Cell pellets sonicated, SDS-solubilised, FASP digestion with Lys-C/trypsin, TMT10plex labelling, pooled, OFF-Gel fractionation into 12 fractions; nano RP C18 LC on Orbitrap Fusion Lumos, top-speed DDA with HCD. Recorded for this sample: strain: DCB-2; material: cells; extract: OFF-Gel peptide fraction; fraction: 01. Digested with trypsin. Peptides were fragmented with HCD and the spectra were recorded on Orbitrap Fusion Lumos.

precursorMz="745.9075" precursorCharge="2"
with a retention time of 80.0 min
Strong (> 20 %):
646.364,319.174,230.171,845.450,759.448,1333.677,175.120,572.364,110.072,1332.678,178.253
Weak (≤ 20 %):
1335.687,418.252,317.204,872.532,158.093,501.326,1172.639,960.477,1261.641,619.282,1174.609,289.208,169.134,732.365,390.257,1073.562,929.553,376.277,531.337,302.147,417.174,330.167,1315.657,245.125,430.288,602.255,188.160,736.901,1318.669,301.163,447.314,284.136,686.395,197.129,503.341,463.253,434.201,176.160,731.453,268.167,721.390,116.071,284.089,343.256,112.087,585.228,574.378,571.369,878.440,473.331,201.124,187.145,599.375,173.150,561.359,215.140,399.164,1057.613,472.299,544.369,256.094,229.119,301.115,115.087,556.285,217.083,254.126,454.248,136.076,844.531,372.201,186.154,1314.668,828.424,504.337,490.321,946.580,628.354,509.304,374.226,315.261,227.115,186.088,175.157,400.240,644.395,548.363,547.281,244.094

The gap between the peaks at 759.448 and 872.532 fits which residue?
Gap: 113.084 | Match: leucine or isoleucine (L/I) | Residue mass: 113.084

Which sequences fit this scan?
(+229.16)-STLDLIGQDGSR (confidence 0.99)

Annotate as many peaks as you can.
112.087 imm. R-NH3
158.093 y1-NH3
175.120 y1
186.088 GQ internal
187.145 TL-CO internal
197.129 TL-H2O internal
201.124 LD-CO internal
215.140 TL internal
229.119 LD internal
230.171 intact tag
244.094 QD internal
245.125 y2-NH3
289.208 a1
301.115 GQD internal
301.163 y3-H2O
302.147 y3-NH3
317.204 b1
319.174 y3
330.167 TLD internal
390.257 a2
400.240 b2-H2O
417.174 y4-NH3
418.252 b2
434.201 y4
503.341 a3
531.337 b3
602.255 y6-NH3
619.282 y6
628.354 b4-H2O
646.364 b4
731.453 a5
732.365 y7
736.901 precursor-H2O++
759.448 b5
828.424 y8-NH3
844.531 a6
845.450 y8
872.532 b6
929.553 b7
960.477 y9
1057.613 b8
1073.562 y10
1172.639 b9
1174.609 y11